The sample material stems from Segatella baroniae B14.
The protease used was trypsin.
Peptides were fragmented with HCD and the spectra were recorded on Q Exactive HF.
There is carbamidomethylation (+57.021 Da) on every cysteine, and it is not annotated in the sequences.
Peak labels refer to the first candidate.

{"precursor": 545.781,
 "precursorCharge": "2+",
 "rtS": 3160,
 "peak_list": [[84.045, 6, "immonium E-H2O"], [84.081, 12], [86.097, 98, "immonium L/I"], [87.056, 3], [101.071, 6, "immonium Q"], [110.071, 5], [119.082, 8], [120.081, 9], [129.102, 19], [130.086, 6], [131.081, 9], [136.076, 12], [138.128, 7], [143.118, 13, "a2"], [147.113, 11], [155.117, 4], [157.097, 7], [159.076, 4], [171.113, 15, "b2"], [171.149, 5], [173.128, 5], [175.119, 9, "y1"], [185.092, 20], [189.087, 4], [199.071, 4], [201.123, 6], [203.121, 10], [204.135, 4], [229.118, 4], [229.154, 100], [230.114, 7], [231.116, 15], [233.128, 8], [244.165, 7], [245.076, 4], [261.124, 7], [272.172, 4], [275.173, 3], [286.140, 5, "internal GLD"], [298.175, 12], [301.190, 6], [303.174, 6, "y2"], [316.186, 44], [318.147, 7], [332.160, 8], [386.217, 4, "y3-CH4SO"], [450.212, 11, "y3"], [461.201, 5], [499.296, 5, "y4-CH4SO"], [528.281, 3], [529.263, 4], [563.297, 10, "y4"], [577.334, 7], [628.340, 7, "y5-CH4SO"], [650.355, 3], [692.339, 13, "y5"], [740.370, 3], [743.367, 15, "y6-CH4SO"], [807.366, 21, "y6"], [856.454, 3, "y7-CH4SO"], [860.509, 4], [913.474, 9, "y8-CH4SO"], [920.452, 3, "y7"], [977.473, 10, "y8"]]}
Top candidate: LGLDEIM(ox)QR
Assignment confidence: firm
Monoisotopic mass: 1089.5488 Da
Backbone bonds with an ion: 8 of 8
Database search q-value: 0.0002
Protein: succinate dehydrogenase (PBR_0059, D8DXM6)
Precursor neutral mass: 1089.547 Da
Order taken from the database: none